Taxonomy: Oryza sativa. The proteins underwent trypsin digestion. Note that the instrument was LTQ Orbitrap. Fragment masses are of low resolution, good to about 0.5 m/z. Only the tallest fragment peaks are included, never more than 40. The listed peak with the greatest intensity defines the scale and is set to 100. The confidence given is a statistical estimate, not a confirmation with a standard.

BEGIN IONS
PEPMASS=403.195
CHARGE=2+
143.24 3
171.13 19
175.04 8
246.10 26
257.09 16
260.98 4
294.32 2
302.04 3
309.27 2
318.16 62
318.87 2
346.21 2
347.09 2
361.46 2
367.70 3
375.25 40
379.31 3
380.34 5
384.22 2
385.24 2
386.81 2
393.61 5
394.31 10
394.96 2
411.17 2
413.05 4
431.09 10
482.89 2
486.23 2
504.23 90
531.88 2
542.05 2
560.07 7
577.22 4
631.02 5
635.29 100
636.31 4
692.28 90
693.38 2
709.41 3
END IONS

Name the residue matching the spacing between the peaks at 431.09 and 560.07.
Difference 128.98, in line with glutamate (E) (residue mass 129.04).

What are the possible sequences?
LGMEEAR
Estimated confidence: confident, 99%

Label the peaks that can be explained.
  143.24 a2
  171.13 b2
  175.04 y1
  246.10 y2
  302.04 b3
  318.16 y5++
  375.25 y3
  394.31 parent-H2O++
  413.05 b4-H2O
  431.09 b4
  504.23 y4
  542.05 b5-H2O
  560.07 b5
  635.29 y5
  636.31 y5 isotope
  692.28 y6
  693.38 y6 isotope